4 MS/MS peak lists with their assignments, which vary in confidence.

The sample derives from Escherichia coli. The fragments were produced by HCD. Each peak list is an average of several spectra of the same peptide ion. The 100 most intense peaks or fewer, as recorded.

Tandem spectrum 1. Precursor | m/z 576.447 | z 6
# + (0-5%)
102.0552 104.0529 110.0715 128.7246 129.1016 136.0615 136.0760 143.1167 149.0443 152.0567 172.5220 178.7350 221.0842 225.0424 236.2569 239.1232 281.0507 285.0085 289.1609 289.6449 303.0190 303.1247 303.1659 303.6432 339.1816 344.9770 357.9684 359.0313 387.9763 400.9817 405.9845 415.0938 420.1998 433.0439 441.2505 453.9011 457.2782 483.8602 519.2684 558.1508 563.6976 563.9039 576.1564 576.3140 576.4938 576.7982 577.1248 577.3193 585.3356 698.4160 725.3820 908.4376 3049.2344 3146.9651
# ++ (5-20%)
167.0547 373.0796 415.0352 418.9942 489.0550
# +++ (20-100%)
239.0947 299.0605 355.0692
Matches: {"KTNLAGLMDGYFHHEASIEGGQHLNVN(deam)VMNR": 0.30, "KTNLAGLMDGYFHHEASIEGGQHLN(deam)VNVMNR": 0.30}
Localization is not certain.
Peaks accounted for under the best match: 102.0552 [E immonium], 104.0529 [M immonium], 110.0715 [H immonium], 136.0760 [Y immonium], 289.1609 [y2], 420.1998 [y3], 457.2782 [b4], 519.2684 [y4], 585.3356 [b6], 698.4160 [b7]

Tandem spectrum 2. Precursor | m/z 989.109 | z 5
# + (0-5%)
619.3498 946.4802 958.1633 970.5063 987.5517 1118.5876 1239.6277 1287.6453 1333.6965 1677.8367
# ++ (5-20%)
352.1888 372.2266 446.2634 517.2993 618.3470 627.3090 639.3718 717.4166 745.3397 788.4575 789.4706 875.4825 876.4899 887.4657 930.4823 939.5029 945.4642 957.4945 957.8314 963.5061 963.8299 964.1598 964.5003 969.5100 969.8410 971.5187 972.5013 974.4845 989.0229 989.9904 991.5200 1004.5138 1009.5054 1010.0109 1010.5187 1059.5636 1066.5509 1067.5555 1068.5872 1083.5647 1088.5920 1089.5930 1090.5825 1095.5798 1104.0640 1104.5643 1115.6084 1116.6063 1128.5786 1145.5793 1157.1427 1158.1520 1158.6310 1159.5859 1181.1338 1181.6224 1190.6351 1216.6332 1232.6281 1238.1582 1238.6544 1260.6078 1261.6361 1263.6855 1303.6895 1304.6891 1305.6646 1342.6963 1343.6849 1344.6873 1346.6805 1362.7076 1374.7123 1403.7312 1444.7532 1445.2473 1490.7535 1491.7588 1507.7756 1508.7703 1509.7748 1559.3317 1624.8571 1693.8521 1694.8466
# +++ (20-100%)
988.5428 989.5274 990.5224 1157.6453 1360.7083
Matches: {"LDPVTLEVTQAIHN(deam)DLKPFGATINN(deam)TTQTLWFGNTVNSAVTAIDAK": 0.35, "LDPVTLEVTQAIHN(deam)DLKPFGATIN(deam)NTTQTLWFGNTVNSAVTAIDAK": 0.30, "LDPVTLEVTQAIHNDLKPFGATIN(deam)N(deam)TTQTLWFGNTVNSAVTAIDAK": 0.20}
Localization is not certain.
Peaks accounted for under the best match: 446.2634 [y4], 517.2993 [y5], 618.3470 [y6], 619.3498 [y6 M+1], 639.3718 [b6], 717.4166 [y7], 788.4575 [y8], 789.4706 [y8 M+1], 875.4825 [y9], 876.4899 [y9 M+1], 969.5100 [b27^3], 969.8410 [b27^3 M+1], 971.5187 [y10-18], 972.5013 [y10-17], 1009.5054 [y19-18^2], 1010.0109 [y19-18^2 M+1], 1010.5187 [y19-18^2 M+2], 1083.5647 [b30^3], 1088.5920 [y11], 1089.5930 [y11 M+1], 1090.5825 [y11 M+2], 1095.5798 [b20^2], 1145.5793 [b31^3], 1238.1582 [b23^2], 1238.6544 [b23^2 M+1], 1263.6855 [b12-17], 1303.6895 [y13], 1304.6891 [y13 M+1], 1342.6963 [y14-18], 1343.6849 [y14-17], 1344.6873 [y14-17 M+1], 1360.7083 [y14], 1444.7532 [b27-18^2], 1445.2473 [b27-18^2 M+1], 1490.7535 [y15-17], 1491.7588 [y15-17 M+1], 1507.7756 [y15], 1508.7703 [b28-18^2], 1624.8571 [b30^2], 1693.8521 [y16], 1694.8466 [y16 M+1]

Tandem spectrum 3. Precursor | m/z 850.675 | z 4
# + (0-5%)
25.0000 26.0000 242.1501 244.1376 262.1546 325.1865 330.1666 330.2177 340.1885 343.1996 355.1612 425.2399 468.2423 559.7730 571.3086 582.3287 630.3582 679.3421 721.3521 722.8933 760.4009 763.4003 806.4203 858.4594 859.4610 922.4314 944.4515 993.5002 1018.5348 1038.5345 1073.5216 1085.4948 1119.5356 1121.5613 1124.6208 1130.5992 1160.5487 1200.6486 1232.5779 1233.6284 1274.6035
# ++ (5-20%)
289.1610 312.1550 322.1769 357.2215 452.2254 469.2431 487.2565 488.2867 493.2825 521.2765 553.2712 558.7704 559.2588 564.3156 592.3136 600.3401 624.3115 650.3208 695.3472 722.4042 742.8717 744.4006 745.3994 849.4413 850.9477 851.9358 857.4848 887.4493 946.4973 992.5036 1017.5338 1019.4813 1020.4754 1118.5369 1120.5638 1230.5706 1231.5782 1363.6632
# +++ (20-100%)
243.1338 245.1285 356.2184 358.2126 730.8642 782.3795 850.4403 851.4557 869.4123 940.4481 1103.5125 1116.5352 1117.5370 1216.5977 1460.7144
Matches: {"LGEAM(ox)QAVQFGNPAERNDIAM(ox)GPLINAAALER": 0.60}
Peaks accounted for: 488.2867 [y4], 630.3582 [y6], 744.4006 [y7], 745.3994 [y7 M+1], 857.4848 [y8], 944.4515 [b9]

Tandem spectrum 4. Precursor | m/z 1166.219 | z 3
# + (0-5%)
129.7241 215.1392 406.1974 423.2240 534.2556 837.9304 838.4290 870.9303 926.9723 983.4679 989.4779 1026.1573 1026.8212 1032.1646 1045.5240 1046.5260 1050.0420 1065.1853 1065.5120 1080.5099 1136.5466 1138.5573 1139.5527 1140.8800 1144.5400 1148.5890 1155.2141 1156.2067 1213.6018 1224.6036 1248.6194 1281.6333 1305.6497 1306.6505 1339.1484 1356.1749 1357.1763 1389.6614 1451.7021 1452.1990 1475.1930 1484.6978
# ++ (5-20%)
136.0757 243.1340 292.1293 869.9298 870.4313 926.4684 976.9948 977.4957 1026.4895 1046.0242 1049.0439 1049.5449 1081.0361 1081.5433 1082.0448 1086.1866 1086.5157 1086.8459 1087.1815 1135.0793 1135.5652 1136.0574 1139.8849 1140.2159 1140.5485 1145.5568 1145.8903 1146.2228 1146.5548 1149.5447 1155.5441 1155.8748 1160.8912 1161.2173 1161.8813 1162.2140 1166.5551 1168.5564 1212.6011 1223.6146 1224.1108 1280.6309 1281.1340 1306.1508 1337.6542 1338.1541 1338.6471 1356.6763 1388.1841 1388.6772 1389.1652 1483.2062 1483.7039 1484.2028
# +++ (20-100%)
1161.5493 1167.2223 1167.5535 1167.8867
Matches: {"LEYQWTN(deam)N(deam)IGDAHTIGTRPDNGM(ox)LSLGVSYR": 0.90}
Molecular formula: C151H230N42O52S; Monoisotopic mass: 3495.6365 Da; Order taken from the database: L1-E2, W5-N8, I9-G10, G16-D20, N21-R31
Peaks accounted for: 136.0757 [Y immonium], 215.1392 [a2], 243.1340 [b2], 406.1974 [b3], 534.2556 [b4], 837.9304 [y16-64^2], 838.4290 [y16-64^2 M+1], 869.9298 [y16^2], 870.4313 [y16^2 M+1], 870.9303 [y16^2 M+2], 926.4684 [y17^2], 926.9723 [y17^2 M+1], 976.9948 [y18^2], 977.4957 [y18^2 M+1], 1045.5240 [y19^2], 1046.0242 [y19^2 M+1], 1046.5260 [y19^2 M+2], 1049.0439 [y20-64^2], 1049.5449 [y20-64^2 M+1], 1050.0420 [y20-64^2 M+2], 1081.0361 [y20^2], 1081.5433 [y10-17], 1138.5573 [y21^2], 1212.6011 [y11], 1213.6018 [y11 M+1], 1223.6146 [y23^2], 1224.1108 [y23^2 M+1], 1224.6036 [y23^2 M+2]